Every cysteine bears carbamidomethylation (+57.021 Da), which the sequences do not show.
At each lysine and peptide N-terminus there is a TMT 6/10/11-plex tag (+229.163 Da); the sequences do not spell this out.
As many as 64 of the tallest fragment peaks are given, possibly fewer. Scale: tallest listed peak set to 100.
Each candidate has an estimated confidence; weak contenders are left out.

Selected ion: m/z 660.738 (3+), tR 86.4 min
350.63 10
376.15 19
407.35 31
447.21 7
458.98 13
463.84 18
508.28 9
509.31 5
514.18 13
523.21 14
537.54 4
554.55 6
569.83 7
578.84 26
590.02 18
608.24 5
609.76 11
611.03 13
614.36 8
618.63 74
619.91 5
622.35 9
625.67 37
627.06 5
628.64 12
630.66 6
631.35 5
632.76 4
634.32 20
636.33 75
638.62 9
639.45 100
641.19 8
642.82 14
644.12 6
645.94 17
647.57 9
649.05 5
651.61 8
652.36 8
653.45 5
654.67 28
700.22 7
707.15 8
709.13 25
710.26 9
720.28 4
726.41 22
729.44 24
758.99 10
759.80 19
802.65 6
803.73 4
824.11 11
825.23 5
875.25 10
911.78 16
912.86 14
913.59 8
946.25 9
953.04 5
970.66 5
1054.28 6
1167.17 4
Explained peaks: y1 +K = 376.15; y2 +F = 523.21; y3 +E = 652.36; y4 +G = 709.13; y5 +D = 824.11; y7 +TE = 1054.28; b2 +KI = 700.22; b2++ = 350.63; b3++ +I = 407.35; b4++ +I = 463.84; b5++ +T = 514.18; b6++ +E = 578.84; b7++ +D = 636.33; b9++ +GE = 729.44; b6-H2O++ = 569.83; b9-H2O++ = 720.28; parent-H2O+++ = 654.67; y4 M+1 = 710.26; y5 M+1 = 825.23
Best match: KIIITEDGEFK
Conf.: high
Matched intensity: 36%
Cleavages seen: 9 of 10
From protein: DNA-directed RNA polymerase II subunit RPB1 (Polr2a, P08775)
Protein positions: 1319-1329
Precursor neutral mass: 1979.192 Da
Order not fixed by the main ion series: K1-I2

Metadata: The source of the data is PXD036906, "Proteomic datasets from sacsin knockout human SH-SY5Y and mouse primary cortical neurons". Origin (species): Mus musculus. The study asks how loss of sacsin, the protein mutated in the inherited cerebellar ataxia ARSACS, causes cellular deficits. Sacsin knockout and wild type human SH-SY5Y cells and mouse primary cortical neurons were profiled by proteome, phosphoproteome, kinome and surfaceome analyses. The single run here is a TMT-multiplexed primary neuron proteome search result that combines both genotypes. Proteolysis was carried out with trypsin. MS/MS fragmentation: CID. Fragment m/z values are accurate only to about 0.5.